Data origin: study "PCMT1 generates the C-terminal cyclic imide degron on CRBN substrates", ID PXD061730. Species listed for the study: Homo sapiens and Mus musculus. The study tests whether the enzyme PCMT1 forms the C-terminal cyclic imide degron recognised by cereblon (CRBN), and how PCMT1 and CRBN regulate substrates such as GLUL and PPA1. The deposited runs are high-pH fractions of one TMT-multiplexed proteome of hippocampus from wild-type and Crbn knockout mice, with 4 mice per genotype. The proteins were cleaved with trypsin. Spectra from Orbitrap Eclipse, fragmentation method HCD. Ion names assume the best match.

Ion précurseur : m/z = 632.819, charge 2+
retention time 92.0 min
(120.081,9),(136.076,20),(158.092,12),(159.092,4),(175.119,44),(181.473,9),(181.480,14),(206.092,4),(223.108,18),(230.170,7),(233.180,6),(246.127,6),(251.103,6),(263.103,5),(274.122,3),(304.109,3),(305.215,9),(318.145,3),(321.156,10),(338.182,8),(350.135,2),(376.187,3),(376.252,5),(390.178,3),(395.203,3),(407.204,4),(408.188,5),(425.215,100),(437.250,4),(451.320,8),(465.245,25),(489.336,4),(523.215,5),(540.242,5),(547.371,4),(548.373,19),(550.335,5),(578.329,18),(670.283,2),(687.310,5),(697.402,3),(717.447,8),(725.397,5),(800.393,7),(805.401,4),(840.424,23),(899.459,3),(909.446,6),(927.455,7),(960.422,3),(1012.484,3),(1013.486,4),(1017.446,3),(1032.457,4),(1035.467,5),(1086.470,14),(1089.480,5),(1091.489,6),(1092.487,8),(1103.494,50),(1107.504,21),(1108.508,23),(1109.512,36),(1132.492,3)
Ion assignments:
- y1 +R, 175.119
- y2 +Y, 338.182
- y3 +S, 425.215
- y4 +D, 540.242
- y5 +F, 687.310
- y6 +L, 800.393
- b1 +(tmtpro)-C(cam), 465.245
- b2 +L, 578.329
- b3 +F, 725.397
- b4 +D, 840.424
- b5 +S, 927.455
- y1-NH3, 158.092
- y2-NH3, 321.156
- y3-H2O, 407.204
- y3-NH3, 408.188
- y4-NH3, 523.215
- y5-NH3, 670.283
- b5-H2O, 909.446
- a1, 437.250
- a2, 550.335
- a3, 697.402
- a5, 899.459
- int SY-CO, 223.108
- int SY, 251.103
- int FD, 263.103
- int FDS, 350.135
- int LFD, 376.187
- F immonium, 120.081
- Y immonium, 136.076
- whole tag, 305.215
Proposed peptides:
* (tmtpro)-C(cam)LFDSYR | firm
Calculated mass: 1263.6242 Da; Matched intensity: 56%; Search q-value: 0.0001; Residues the ladder does not order: none